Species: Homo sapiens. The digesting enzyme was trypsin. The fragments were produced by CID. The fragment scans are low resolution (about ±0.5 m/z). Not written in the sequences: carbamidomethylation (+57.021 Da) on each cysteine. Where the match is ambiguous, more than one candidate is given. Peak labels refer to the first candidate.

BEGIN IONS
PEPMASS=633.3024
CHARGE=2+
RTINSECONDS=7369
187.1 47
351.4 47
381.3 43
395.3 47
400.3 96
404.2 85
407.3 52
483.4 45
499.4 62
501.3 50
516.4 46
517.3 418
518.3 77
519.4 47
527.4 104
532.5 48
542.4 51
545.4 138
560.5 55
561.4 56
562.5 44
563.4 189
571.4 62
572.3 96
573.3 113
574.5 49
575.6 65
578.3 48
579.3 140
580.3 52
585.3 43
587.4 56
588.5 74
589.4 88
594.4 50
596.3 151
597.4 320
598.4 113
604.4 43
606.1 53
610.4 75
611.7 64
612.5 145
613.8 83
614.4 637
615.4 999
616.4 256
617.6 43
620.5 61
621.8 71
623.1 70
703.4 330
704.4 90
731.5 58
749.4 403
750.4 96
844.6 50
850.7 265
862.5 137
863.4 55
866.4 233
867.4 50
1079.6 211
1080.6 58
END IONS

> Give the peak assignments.
187.1 (y2 +PA), 404.2 (y4 +GC), 517.3 (y5 +L), 703.4 (y6 +W), 866.4 (y7 +Y), 400.3 (b4), 563.4 (b5 +Y), 749.4 (b6 +W), 862.5 (b7 +L), 1079.6 (b9 +GC), 545.4 (b5-H2O), 731.5 (b6-H2O), 844.6 (b7-H2O), 518.3 (y5 isotope), 704.4 (y6 isotope), 750.4 (b6 isotope), 863.4 (b7 isotope), 867.4 (y7 isotope), 1080.6 (b9 isotope)

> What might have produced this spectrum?
SIAQYWLGCPA
Confidence: 0.99